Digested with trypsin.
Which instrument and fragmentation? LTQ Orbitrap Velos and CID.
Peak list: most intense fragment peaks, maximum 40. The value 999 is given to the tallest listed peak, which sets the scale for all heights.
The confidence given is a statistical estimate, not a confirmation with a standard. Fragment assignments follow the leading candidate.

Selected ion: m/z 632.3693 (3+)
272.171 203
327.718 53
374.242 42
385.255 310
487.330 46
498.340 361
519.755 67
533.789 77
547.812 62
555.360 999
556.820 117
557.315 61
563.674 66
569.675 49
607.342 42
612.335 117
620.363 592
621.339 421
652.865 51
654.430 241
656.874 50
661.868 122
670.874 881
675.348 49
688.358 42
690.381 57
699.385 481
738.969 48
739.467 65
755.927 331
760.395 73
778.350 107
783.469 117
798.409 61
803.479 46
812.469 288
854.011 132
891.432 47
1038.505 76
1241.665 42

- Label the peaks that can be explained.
  272.17  y2 +PR
385.26  y3 +L
498.34  y4 +I
555.36  y5 +G
654.43  y6 +V
327.72  y6²⁺
783.47  y7 +E
738.97  y13²⁺
803.48  y14²⁺ +E
854.01  y15²⁺ +T
569.68  y15³⁺
688.36  b6
556.82  b10²⁺
1241.67  b11 +E
621.34  b11²⁺
670.87  b12²⁺ +V
699.39  b13²⁺ +G
755.93  b14²⁺ +I
812.47  b15²⁺ +L
547.81  b10-H2O²⁺
612.34  b11-H2O²⁺
661.87  b12-H2O²⁺
690.38  b13-H2O²⁺
739.47  y13²⁺+i

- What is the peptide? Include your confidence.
  STTEIRPITIEVGILPR - 99%